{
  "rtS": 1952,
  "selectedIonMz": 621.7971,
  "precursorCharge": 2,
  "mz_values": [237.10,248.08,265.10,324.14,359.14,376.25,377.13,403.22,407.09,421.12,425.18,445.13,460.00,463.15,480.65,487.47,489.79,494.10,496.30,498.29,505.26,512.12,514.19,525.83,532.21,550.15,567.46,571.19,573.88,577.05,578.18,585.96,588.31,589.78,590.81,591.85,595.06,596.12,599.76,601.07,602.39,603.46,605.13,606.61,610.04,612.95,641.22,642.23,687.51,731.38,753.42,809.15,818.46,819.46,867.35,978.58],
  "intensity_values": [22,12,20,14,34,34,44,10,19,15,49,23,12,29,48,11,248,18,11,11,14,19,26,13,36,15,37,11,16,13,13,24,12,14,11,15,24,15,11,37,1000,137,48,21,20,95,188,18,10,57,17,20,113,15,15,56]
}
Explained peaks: 376.25 y1, 602.39 y3, 731.38 y4, 818.46 y5, 978.58 y6, 489.79 y6^2, 425.18 b3, 641.22 b5, 237.10 a2, 612.95 precursor-H2O^2, 603.46 y3 13C, 642.23 b5 13C, 819.46 y5 13C
Rank 1: TYC[Carbamidomethyl]SEPEK[TMT6plex]
Match confidence: 99%
Modified residues: carbamidomethylation on C3 and a TMT 6/10/11-plex tag on K8
Molecular formula: C50[13C]4H84N11[15N]O19S
Precursor mass error: -0.4 ppm
Explained intensity: 70%
Bond coverage: 5 of 7
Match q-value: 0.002
From protein: Ceruloplasmin (CP, P00450)
Position in protein: 238-245
Taxon: Homo sapiens
Precursor neutral mass: 1241.580 Da
Order not shown by the fragments: T1-Y2, P6-E7

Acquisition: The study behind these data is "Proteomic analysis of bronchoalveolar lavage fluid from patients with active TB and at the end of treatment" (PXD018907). Sample from Homo sapiens. Recorded for this sample: material: bronchoalveolar lavage fluid supernatant; mixed groups: active TB pretreatment and end of treatment in one TMT set; extract: albumin and IgG depleted, C18 StageTip fractionated peptides; fraction: fraction 2. The sample was digested using trypsin. Instrument and fragmentation method: Orbitrap Fusion Lumos, CID. Fragment masses are of low resolution, good to about 0.5 m/z.